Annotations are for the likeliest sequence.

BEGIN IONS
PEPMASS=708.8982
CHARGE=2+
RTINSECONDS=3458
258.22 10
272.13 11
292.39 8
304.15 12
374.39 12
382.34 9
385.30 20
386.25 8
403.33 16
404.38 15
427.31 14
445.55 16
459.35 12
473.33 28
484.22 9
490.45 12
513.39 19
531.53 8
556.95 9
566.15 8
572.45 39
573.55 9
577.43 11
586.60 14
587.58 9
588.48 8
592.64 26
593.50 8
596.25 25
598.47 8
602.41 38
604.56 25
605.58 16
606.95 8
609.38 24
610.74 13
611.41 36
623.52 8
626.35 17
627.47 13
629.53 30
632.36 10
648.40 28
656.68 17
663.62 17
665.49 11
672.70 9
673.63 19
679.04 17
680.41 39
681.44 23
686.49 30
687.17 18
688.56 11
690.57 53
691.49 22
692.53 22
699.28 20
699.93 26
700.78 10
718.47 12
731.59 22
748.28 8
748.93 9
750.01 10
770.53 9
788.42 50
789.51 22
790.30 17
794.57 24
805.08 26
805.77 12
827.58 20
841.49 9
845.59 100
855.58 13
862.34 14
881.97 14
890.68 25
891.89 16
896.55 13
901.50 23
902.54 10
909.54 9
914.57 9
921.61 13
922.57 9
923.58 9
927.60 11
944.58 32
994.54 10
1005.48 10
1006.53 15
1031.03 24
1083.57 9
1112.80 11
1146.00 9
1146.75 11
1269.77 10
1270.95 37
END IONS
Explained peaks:
490.45  y5
577.43  y6
731.59  y8
788.42  y9
845.59  y10
944.58  y11
374.39  b3
572.45  b5
629.53  b6
686.49  b7
927.60  b10
1112.80  b12
1270.95  b14
611.41  b6-H2O
909.54  b10-H2O
699.93  p-H2O++
573.55  b5 isotope
789.51  y9 isotope
Proposed peptide: IIFVVGGPGSGKGTQ, probability 0.99
Modifications: none
Monoisotopic mass: 1415.7773 Da
Error: +3.2 ppm
Intensity explained: 28%
Bonds covered: 9 of 14
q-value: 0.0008
Protein: Adenylate kinase isoenzyme 1 (Ak1, Q9R0Y5)
Organism: Mus musculus
Neutral mass: 1415.782 Da
Termini: one end was not made by the enzyme
Order not fixed by the main ion series: I1-F3, P8-G9, G11-K12, G13-T14

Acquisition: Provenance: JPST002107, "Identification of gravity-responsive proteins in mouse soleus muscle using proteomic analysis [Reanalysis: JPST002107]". Source species: Mus musculus. Recorded for this sample: strain: C57BL/6J; material: soleus muscle; treatment: spaceflight. The protease here was trypsin. MS/MS acquired on LTQ Orbitrap Elite. Fragments were measured at unit resolution, so match them within 0.5 m/z.